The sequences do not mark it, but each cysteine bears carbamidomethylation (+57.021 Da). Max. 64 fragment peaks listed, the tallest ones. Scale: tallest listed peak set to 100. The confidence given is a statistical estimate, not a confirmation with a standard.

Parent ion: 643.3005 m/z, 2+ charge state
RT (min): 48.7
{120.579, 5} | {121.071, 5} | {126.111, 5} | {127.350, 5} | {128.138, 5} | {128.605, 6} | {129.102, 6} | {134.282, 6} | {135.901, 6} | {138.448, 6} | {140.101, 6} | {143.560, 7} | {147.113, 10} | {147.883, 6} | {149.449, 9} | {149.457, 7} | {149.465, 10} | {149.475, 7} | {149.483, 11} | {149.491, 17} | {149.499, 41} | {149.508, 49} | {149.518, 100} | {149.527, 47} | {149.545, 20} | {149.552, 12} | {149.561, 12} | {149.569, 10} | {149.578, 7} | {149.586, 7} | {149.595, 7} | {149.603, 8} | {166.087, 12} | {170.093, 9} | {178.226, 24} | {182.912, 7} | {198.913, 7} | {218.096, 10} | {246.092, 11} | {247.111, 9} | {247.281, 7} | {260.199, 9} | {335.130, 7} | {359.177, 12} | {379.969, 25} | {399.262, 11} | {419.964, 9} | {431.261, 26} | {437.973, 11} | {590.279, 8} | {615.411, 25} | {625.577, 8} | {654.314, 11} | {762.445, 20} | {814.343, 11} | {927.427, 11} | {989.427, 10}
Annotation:
147.113 y1 +K
654.314 y5
814.343 y6 +C
927.427 y7 +I
246.092 b2 +NM
359.177 b3 +L
129.102 y1-H2O
218.096 a2
Interpretation: NMLICTYENK
Certainty: 0.90
Next best: none in contention
Calculated monoisotopic mass: 1284.5842 Da | Mass error: +1.7 ppm | Intensity explained: 11% | From protein: Structural maintenance of chromosomes protein 1, putative (PBANKA_0917500, A0A509APU6) | Organism: Plasmodium berghei | Precursor neutral mass: 1284.586 Da

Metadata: The sample originates from Plasmodium berghei ANKA. Sample details: strain: ANKA. Protease for the digest: trypsin. Instrument = Orbitrap Fusion Lumos.